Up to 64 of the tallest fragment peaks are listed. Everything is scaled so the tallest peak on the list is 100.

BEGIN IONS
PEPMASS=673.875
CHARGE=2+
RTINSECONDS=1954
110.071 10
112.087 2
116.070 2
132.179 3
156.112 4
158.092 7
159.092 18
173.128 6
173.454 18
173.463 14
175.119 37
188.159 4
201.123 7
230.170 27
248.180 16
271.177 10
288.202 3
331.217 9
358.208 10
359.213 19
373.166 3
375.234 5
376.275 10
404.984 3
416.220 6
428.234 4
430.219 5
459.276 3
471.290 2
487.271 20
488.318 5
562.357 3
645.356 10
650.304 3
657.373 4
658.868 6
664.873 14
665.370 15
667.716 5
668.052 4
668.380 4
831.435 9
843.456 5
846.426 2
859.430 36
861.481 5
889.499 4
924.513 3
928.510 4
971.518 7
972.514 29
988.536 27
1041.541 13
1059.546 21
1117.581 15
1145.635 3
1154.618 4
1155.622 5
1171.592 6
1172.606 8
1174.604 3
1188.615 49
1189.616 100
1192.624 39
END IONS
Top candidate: [+229.1629]-EQWWLSLR
Confidence: 0.99
Modified residues: a TMT 6/10/11-plex tag on the N-terminus
Molecular formula: C61[13C]4H96N15[15N]O15
Theoretical neutral mass: 1345.7346 Da
Neutral mass: 1345.735 Da
Residues whose order the peaks leave open: none
Ions assigned: 175.119 y1; 288.202 y2; 375.234 y3; 488.318 y4; 988.536 y7; 359.213 b1; 487.271 b2; 859.430 b4; 972.514 b5; 1059.546 b6; 158.092 y1-NH3; 271.177 y2-NH3; 358.208 y3-NH3; 471.290 y4-NH3; 657.373 y5-NH3; 843.456 y6-NH3; 971.518 y7-NH3; 1041.541 b6-H2O; 1154.618 b7-H2O; 331.217 a1; 459.276 a2; 645.356 a3; 831.435 a4; 664.873 precursor-H2O²⁺; 173.128 internal LS-CO; 201.123 internal LS; 373.166 internal WW; 112.087 imm(R-NH3); 159.092 imm(W); 230.170 tag ion; 665.370 precursor-H2O²⁺ iso1; 1155.622 b7-H2O iso1

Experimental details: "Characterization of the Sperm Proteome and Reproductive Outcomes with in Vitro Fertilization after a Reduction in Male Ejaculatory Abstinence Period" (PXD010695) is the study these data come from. Origin (species): Homo sapiens. Sample conditions: material: sperm from semen; clinical group: normal. The enzyme used for digestion was trypsin. Instrument: Orbitrap Fusion, HCD.